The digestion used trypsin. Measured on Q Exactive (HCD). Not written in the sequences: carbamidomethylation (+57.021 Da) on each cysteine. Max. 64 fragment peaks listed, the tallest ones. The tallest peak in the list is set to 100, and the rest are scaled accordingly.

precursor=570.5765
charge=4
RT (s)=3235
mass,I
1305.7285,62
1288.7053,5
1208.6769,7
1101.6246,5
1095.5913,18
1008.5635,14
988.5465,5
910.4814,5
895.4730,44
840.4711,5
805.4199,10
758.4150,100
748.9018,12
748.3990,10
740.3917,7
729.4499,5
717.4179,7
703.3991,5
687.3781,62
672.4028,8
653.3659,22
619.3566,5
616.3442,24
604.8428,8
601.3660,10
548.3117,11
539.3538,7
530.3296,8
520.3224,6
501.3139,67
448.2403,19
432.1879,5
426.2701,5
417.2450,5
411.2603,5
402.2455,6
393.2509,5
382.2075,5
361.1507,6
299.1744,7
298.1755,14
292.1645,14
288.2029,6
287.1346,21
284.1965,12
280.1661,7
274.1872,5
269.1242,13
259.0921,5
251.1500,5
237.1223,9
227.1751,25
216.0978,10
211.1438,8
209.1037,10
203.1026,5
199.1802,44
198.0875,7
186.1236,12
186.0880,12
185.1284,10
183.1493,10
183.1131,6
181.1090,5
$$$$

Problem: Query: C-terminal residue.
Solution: Arginine, R.

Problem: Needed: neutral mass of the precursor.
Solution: Subtract 1.00728 from the m/z and multiply the result by 4: 2278.277 Da.

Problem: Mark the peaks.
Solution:
274.1872: y2 +VR
402.2455: y3 +Q
501.3139: y4 +V
616.3442: y5 +D
687.3781: y6 +A
758.4150: y7 +A
895.4730: y8 +H
448.2403: y8^2
1008.5635: y9 +L
1095.5913: y10 +S
1208.6769: y11 +L
604.8428: y11^2
1305.7285: y12 +P
653.3659: y12^2
717.4179: y13^2 +K
284.1965: b3 +GIL
1288.7053: y12-NH3
840.4711: y15-H2O^2
181.1090: internal HA-CO
183.1493: internal PL-CO
185.1284: internal LA
186.0880: internal AN
198.0875: internal NT-H2O
199.1802: internal IL-CO
209.1037: internal HA
211.1438: internal PL
216.0978: internal NT
227.1751: internal IL
251.1500: internal LH
269.1242: internal ANT-H2O
280.1661: internal PLS-H2O
287.1346: internal ANT
292.1645: internal YK
298.1755: internal PLS
411.2603: internal PLSL
426.2701: internal KPLS
619.3566: internal PLSLHA

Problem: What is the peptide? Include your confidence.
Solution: GILLANTYKPLSLHAADVQVR (prob. 99%)

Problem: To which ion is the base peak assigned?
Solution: The peak at m/z 758.4150 comes from y7, that is, the last 7 residues (AADVQVR), charge 1+.

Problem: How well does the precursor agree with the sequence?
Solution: Compared with the calculated m/z (570.5772), the error amounts to -1.3 ppm.